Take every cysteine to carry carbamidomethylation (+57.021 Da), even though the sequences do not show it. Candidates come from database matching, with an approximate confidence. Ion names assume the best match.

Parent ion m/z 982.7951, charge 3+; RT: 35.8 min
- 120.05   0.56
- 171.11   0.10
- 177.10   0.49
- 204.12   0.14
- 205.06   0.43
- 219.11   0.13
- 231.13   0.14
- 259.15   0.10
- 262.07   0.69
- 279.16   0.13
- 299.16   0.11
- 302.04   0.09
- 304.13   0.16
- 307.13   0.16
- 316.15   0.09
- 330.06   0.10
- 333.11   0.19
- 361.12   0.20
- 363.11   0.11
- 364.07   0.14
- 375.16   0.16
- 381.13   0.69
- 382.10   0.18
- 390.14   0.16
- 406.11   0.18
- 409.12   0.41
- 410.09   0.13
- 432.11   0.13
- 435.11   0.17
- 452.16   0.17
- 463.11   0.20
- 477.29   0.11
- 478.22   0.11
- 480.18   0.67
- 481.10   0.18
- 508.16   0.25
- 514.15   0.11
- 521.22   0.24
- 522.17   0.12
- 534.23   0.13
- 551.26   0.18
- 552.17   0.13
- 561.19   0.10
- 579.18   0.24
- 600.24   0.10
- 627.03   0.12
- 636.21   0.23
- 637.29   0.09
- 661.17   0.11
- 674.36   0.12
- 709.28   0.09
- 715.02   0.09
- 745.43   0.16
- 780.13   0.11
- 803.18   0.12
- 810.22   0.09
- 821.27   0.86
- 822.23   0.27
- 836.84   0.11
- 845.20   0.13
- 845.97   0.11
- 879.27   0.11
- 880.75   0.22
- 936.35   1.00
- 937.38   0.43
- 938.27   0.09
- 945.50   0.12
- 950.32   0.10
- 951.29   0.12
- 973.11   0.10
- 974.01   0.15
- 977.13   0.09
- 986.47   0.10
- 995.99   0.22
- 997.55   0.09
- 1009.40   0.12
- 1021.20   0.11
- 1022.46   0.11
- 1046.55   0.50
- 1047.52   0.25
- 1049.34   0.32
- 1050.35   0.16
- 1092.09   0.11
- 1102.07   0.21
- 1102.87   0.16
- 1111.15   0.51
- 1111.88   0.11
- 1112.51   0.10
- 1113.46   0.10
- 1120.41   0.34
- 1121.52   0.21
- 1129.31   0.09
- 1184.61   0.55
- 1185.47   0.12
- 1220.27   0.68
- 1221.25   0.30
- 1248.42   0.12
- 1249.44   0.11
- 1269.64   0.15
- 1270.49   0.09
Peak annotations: y9 (936.35); y8 (821.27); a4 (381.13); b3 (262.07); y24++ (1220.27); a5 (480.18); F immonium (120.05); y23++ (1184.61); y22++ (1111.15); y21++ (1046.55); a2 (177.10); b2 (205.06); y9 M+1 (937.38); b4 (409.12); y11 (1120.41); y10 (1049.34); y8 M+1 (822.23); b5 (508.16); b6 (579.18); y5 (521.22); y6 (636.21); y20++ (995.99); y11 M+1 (1121.52); y3 (333.11); a6 (551.26); y4 (390.14); y10 M+1 (1050.35); y15++ (745.43); y25++ (1269.64); y2 (204.12); b4 M+1 (410.09); y12 (1248.42); y19++ (945.50); b22++ (1092.09); y12 M+1 (1249.44); y6 M+1 (637.29)
First choice: GFGFVAFETTEAAEAAVQALN(+0.98)GKDMGEGK
Estimated probability: 0.98
Mods: deamidation on N21
Molecular formula: C129H196N32O45S
Theoretical neutral mass: 2945.3753 Da
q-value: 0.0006
Protein match: Polyadenylate-binding protein (pAbp, P21187)
Order not shown by the fragments: G1-F2, E11-E14, A15-V17, G28-K29

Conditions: Species in the dataset: Drosophila melanogaster and Homo sapiens. Digestion: trypsin. Measurements were performed with Orbitrap Fusion as the instrument. Fragment masses are of low resolution, good to about 0.5 m/z.